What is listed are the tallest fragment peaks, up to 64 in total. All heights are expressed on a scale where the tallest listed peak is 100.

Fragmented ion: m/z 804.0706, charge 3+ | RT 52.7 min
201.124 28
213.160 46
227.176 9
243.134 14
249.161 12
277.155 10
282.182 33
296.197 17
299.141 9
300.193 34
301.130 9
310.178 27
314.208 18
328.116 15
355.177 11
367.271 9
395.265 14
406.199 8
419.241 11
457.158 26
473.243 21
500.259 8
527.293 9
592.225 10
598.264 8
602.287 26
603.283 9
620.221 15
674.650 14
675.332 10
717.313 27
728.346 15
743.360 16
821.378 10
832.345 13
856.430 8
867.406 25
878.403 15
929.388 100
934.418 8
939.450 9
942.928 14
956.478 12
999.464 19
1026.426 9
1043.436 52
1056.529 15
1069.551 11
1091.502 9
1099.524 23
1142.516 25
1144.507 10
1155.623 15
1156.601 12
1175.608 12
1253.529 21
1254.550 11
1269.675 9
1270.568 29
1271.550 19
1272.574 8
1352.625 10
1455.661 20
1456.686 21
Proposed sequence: VLSLLENWK[+57.0215]QVNPDDEYYK
Assignment confidence: good, 90%
Modifications: carbamidomethylation on K9 | Calculated mass: 2409.1852 Da | Mass error: +2.0 ppm | Matched intensity: 67% | Cleavages seen: 16 of 18 | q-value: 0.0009 | From protein: Arylphorin (LOC113516268, Q24995) | Neutral mass: 2409.190 Da
Labelled peaks:
- int. LS, 201.124
- b_2, 213.160
- int. LL, 227.176
- int. LE, 243.134
- b_3-H2O, 282.182
- int. LSL-H2O, 296.197
- b_3, 300.193
- int. NW, 301.130
- y_2, 310.178
- int. LSL, 314.208
- int. PDD, 328.116
- b_4-H2O, 395.265
- int. PDDE, 457.158
- y_3, 473.243
- int. K[+57.0215]QVN, 527.293
- y_4, 602.287
- int. PDDEY, 620.221
- y_5, 717.313
- y_11++, 728.346
- y_12++, 821.378
- y_6, 832.345
- y_13++, 878.403
- y_7, 929.388
- y_14-NH3++, 934.418
- y_14++, 942.928
- y_15++, 999.464
- y_8, 1043.436
- y_17++, 1099.524
- y_9, 1142.516
- y_10-NH3, 1253.529
- y_10, 1270.568
- y_11, 1455.661

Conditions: Origin (species): Galleria mellonella. Recorded for this sample: material: saliva; time: larva; medium: beeswax. Proteolysis was carried out with trypsin. Mass spectrometer: Q Exactive HF.